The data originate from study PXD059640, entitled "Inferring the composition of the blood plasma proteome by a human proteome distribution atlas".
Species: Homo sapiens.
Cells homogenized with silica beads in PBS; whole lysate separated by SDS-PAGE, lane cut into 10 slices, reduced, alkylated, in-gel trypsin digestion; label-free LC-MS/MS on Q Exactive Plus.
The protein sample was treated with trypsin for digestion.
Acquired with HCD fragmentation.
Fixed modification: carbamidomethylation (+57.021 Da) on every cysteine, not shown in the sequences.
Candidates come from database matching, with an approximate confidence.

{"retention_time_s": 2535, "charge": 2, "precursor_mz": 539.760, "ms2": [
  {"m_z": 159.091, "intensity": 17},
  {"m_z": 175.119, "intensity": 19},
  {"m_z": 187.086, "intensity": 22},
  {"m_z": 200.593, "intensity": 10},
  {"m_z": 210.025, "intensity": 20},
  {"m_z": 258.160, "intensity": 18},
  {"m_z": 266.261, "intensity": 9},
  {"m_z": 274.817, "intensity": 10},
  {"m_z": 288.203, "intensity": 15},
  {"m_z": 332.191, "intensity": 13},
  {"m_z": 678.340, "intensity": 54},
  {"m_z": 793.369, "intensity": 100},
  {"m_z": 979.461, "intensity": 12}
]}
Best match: VWDEAM[Oxidation]RR [highly likely, 95%]
Molecular formula: C45H71N15O14S
Monoisotopic mass: 1077.5026 Da
Explained intensity: 69%
Backbone bonds with an ion: 4 of 7
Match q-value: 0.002
Protein: Aldehyde dehydrogenase family 16 member A1 (ALDH16A1, Q8IZ83)
Residues: 315-322
Specificity: one end was not made by the enzyme
Explained peaks: Imm-W 159.091, y1 175.119, a2 258.160, y5 678.340, y6 793.369, y7 979.461